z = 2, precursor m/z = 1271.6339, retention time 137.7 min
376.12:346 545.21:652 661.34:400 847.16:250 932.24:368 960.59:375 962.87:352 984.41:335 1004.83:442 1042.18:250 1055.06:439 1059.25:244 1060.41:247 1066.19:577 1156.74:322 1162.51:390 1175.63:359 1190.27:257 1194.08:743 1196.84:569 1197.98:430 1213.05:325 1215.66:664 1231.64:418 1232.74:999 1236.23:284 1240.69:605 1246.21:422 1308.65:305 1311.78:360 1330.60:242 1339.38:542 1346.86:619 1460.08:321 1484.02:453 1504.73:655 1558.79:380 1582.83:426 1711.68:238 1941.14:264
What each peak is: 376.12 y1 | 545.21 b3 | 661.34 y4 | 847.16 b6 | 960.59 b7 | 984.41 y6 | 1196.84 y8 | 1197.98 y8 M+1 | 1231.64 b10 | 1311.78 y9 | 1346.86 b11 | 1484.02 y11 | 1558.79 b13 | 1582.83 y12 | 1941.14 y15
Rank 1: [TMT6plex]-EADGNMLVGN[Deamidated]DIVYC[Carbamidomethyl]LGDK[TMT6plex] (0.99)
Modifications: a TMT 6/10/11-plex tag on the N-terminus, deamidation on N10, carbamidomethylation on C15 and a TMT 6/10/11-plex tag on K19
Formula: C103[13C]8H178N24[15N]2O37S2
Calculated mass: 2541.2497 Da
Intensity explained: 37%
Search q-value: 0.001
Source protein: Glyceraldehyde-3-phosphate dehydrogenase (GAPDH3, A0SNX1)
Location: 69-87
Protein's organism: Paratrimastix pyriformis
Measured neutral mass: 2541.253 Da
Order not shown by the fragments: E1-D3, N5-M6, G9-N10, I12-V13, Y14-C15, L16-D18

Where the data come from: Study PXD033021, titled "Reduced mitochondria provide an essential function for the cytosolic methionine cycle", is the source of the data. Sample origin: Paratrimastix pyriformis. Sample details: material: cells; tmt channels: differential centrifugation subcellular fractions (LOPIT). Digestion: trypsin. Instrument and fragmentation method: Orbitrap Fusion, CID. Fragment masses are of low resolution, good to about 0.5 m/z.